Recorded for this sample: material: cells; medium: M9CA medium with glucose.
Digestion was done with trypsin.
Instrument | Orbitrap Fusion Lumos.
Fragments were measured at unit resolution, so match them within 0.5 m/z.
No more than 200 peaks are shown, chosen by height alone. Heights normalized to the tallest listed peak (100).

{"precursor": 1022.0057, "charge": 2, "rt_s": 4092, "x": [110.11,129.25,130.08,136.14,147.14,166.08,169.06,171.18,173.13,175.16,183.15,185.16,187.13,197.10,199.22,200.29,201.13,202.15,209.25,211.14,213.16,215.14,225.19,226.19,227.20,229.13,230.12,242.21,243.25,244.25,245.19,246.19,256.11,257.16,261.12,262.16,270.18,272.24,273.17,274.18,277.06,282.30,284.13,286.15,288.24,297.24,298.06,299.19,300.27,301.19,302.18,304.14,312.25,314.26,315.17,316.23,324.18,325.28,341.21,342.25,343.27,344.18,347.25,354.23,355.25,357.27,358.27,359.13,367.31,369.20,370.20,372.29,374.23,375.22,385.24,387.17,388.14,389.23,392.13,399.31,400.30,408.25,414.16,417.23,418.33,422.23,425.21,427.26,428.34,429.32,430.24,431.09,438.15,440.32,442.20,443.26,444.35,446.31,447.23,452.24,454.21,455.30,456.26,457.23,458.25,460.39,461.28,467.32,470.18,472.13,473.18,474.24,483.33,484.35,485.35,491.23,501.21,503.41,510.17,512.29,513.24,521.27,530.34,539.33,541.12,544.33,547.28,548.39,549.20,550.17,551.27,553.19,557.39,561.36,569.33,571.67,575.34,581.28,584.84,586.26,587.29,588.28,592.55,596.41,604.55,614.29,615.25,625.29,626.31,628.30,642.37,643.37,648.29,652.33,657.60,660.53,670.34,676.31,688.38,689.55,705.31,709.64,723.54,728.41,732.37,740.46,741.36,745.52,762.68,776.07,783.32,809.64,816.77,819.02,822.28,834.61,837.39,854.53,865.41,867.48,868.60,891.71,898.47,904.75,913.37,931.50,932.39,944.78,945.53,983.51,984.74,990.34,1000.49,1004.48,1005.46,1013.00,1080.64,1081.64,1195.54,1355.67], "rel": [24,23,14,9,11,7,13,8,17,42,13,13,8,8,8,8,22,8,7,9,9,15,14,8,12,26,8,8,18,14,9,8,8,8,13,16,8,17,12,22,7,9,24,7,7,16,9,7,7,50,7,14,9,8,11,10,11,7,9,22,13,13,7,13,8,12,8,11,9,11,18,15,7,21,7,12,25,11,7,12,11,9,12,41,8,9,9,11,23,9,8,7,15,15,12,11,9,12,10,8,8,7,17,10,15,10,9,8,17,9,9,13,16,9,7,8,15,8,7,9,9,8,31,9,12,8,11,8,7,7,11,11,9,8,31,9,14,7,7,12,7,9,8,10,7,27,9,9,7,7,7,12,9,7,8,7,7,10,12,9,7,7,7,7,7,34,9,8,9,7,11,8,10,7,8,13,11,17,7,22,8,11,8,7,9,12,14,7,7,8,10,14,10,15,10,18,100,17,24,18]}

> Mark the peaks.
175.16 -> y1; 304.14 -> y2; 417.23 -> y3; 530.34 -> y4; 643.37 -> y5; 740.46 -> y6; 854.53 -> y7; 983.51 -> y8; 1080.64 -> y9; 1355.67 -> y11; 201.13 -> b2; 302.18 -> b3; 359.13 -> b4; 474.24 -> b5; 575.34 -> b6; 688.38 -> b7; 286.15 -> y2-H2O; 512.29 -> y4-H2O; 723.54 -> y6-NH3; 183.15 -> b2-H2O; 284.13 -> b3-H2O; 341.21 -> b4-H2O; 456.26 -> b5-H2O; 670.34 -> b7-H2O; 173.13 -> a2; 274.18 -> a3; 547.28 -> a6; 1013.00 -> precursor-H2O++; 418.33 -> y3 13C; 741.36 -> y6 13C; 1081.64 -> y9 13C

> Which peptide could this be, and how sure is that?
{"VTTGDTLC(cam)DPENPIILER": "confident"}

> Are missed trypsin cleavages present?
Count: 0.

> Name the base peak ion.
m/z 1080.64 represents y9, namely the last 9 residues (PENPIILER), charge 1+.